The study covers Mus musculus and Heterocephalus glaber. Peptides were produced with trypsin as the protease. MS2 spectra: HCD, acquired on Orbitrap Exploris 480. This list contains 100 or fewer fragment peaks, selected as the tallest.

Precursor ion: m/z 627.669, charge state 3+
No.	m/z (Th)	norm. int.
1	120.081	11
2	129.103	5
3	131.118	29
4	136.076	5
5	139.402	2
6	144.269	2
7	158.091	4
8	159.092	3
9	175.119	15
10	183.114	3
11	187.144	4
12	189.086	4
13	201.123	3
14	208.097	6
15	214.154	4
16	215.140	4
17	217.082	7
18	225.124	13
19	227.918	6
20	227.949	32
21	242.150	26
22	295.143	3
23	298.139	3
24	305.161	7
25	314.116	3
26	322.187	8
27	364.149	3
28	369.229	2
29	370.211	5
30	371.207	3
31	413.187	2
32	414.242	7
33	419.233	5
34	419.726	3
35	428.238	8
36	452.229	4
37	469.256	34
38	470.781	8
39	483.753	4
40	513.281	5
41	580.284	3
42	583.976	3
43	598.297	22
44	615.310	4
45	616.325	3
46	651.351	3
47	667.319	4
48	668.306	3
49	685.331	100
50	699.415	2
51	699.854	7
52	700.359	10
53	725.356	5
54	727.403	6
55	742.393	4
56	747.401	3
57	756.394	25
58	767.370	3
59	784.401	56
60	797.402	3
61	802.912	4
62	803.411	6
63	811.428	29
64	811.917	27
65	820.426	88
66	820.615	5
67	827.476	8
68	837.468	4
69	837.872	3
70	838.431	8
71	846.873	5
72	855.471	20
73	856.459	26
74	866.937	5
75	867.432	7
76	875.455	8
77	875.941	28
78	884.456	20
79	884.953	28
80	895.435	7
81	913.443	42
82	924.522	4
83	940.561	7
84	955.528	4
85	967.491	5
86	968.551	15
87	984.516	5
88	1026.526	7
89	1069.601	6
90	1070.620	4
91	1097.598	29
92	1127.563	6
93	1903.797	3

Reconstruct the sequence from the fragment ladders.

Charge 3+ and m/z 627.669 put the neutral mass of the precursor at 1879.985 Da.

Reading the y ions from the C-terminus, with water plus a proton (19.018) as the start:
y1 175.119: +156.101 = R
y2 322.187: +147.068 = F
y3 469.256: +147.069 = F
y4 598.297: +129.041 = E
y5 685.331: +87.034 = S
y6 784.401: +99.070 = V
y7 913.443: +129.042 = E
y8 1026.526: +113.083 = L/I
Delta (MH+ - last y): 854.47 = an unread stretch

Reading the b ions from the N-terminus, with a proton (1.007) as the start:
b2 242.150: +241.143 = possibly L/I + Q
b3 370.211: +128.061 = Q
b? 855.471: +485.260 = an unread stretch
b? 968.551: +113.080 = L/I
b? 1097.598: +129.047 = E

So far the sequence reads {241.143}Q{485.260}LEVSEFFR, with masses in place of the unread parts. L = Leu or Ile.

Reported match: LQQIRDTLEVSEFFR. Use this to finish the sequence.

241.143: LQ, 241.143 by calculation
485.260: IRDT, 485.260 by calculation
Total: 1879.979 Da calculated, 1879.985 Da from the precursor.

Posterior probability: 99%
Matched peaks:
175.119	y1
322.187	y2
469.256	y3
598.297	y4
685.331	y5
784.401	y6
913.443	y7
1026.526	y8
699.854	y11^2
756.394	y12^2
820.426	y13^2
884.456	y14^2
242.150	b2
370.211	b3
855.471	b7
428.238	b7^2
968.551	b8
1097.598	b9
158.091	y1-17
305.161	y2-17
452.229	y3-17
580.284	y4-18
667.319	y5-18
668.306	y5-17
767.370	y6-17
895.435	y7-18
811.428	y13-18^2
811.917	y13-17^2
875.455	y14-18^2
875.941	y14-17^2
225.124	b2-17
419.233	b7-18^2
419.726	b7-17^2
214.154	a2
827.476	a7
940.561	a8
1069.601	a9
187.144	TL-28 internal
189.086	DT-28 internal
215.140	TL internal
217.082	DT internal
295.143	FF internal
364.149	SEF internal
513.281	QIRD internal
120.081	F immonium
700.359	y11^2 isotope
884.953	y14^2 isotope